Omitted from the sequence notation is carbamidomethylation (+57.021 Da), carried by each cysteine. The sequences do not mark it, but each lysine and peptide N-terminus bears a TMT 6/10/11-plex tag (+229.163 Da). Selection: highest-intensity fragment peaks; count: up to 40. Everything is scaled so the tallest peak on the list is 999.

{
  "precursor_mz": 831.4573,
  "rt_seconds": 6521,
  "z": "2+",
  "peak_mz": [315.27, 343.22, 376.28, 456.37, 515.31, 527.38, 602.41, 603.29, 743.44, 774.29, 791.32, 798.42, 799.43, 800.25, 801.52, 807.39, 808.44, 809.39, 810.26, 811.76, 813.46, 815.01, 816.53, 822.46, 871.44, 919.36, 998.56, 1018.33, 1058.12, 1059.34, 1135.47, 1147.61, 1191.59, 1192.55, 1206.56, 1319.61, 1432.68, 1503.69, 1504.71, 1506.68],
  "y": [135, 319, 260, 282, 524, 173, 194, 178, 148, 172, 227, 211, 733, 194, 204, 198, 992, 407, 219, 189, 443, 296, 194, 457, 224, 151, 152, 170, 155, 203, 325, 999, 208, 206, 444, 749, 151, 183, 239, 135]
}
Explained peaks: 515.31 = y5 | 791.32 = y7 +FE | 919.36 = y8 +Q | 1135.47 = y10 +S[+27.9949]T | 1206.56 = y11 +A | 1319.61 = y12 +L | 343.22 = b1 +I | 456.37 = b2 +L | 527.38 = b3 +A | 743.44 = b5 +S[+27.9949]T | 871.44 = b6 +Q | 1147.61 = b8 +FE | 774.29 = y7-NH3 | 315.27 = a1 | 822.46 = precursor-H2O++
Leading candidate: ILAS[+27.9949]TQFEPTAAR (weak, 60%) / ILAST[+27.9949]QFEPTAAR (very weak, 30%)
These differ only in where the modification sits.
Protein match: Endoplasmic reticulum aminopeptidase 1 (ERAP1, Q9NZ08); Residues: 176-188; Organism: Homo sapiens; Observed mass: 1660.900 Da

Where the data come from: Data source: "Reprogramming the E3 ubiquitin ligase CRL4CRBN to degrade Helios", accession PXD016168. Biological source: Homo sapiens. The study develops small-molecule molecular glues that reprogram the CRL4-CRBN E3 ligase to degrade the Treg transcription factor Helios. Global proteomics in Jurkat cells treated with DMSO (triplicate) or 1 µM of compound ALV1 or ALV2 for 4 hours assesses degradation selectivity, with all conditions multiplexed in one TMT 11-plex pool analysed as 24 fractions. Sample conditions: run type: fraction series; strain: Jurkat; material: cells; health: T-cell acute lymphoblastic leukemia cell line; time: 4 hours; tmt channels: vehicle (DMSO) x3, ALV1 1 µM, ALV2 1 µM; fraction: 2. Peptides were produced with trypsin as the protease. The fragmentation method was CID, and the measurements were made on Orbitrap Fusion Lumos. MS2 resolution: low (0.5 m/z tolerance).